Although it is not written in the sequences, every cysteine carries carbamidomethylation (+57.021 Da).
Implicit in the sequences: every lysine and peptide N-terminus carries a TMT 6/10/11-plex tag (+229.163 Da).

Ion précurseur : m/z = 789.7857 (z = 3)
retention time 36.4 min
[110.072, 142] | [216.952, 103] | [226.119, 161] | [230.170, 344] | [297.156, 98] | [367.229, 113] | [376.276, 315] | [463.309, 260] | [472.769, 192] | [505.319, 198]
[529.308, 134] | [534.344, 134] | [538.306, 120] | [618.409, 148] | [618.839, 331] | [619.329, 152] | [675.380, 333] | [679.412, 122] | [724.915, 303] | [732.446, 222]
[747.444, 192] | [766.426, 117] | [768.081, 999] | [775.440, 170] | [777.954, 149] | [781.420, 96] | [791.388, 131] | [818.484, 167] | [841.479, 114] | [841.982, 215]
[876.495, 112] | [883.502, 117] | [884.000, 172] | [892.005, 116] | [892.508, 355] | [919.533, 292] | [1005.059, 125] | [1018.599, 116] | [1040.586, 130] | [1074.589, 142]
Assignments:
376.28 → y1
505.32 → y2
618.41 → y3
747.44 → y4
818.48 → y5
919.53 → y6
1018.60 → y7
618.84 → b7²⁺
675.38 → b8²⁺
724.92 → b9²⁺
775.44 → b10²⁺
766.43 → b10-H2O²⁺
230.17 → cleaved tag
Peptide call: KAETSTCIVTAEIEK
Confidence in the match: 99%
Lower-ranked matches: none close
Calculated mass: 2366.3335 Da | Mass error: +0.7 ppm | Explained intensity: 38% | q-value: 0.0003 | Residues the ladder does not order: K1-C7

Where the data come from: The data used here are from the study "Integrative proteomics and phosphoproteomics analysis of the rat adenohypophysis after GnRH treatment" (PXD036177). The biological source of the sample is Rattus norvegicus. Experimental condition: material: adenohypophysis; multiplexed conditions: negative control and GnRH (gonadorelin) treated. The digesting enzyme was trypsin. Mass spectrometer Q Exactive HF, fragmentation HCD.